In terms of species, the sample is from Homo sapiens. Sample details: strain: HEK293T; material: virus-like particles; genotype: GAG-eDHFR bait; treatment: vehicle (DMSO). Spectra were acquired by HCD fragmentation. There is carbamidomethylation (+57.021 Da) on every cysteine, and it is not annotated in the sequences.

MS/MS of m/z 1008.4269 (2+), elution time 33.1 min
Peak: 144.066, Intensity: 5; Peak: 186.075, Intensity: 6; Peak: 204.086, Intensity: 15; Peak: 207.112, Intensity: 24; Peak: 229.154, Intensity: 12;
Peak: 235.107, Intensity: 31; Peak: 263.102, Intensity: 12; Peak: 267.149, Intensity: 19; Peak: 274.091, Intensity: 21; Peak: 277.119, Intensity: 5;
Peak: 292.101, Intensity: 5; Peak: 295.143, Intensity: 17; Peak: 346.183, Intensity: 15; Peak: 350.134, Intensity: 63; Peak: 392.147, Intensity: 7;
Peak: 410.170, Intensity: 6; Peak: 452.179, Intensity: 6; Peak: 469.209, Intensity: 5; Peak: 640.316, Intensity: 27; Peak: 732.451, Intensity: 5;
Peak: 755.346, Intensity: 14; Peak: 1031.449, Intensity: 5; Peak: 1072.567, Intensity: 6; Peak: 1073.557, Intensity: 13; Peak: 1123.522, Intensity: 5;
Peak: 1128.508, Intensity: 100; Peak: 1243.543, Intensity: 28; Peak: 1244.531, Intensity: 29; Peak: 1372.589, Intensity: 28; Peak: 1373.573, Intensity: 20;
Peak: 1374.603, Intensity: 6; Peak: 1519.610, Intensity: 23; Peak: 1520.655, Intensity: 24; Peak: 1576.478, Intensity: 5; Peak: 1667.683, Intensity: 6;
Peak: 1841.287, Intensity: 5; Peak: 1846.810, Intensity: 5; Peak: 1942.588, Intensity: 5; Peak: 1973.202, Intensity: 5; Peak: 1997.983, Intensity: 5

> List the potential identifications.
SFDFFEDPFEDFFGNR
Reliability: almost certain

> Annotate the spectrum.
y(9) (1128.508), b(3) (350.134), b(2) (235.107), y(11) (1372.589), y(10) (1243.543), y(5) (640.316), a(2) (207.112), internal FF-CO (267.149), internal FF (295.143), y(3) (346.183), y(6) (755.346), internal FD (263.102), internal FED (392.147), internal FDF (410.170), internal FE (277.119), y(8) (1031.449)

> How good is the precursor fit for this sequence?
With a calculated m/z of 1008.4260, the error comes to +0.9 ppm.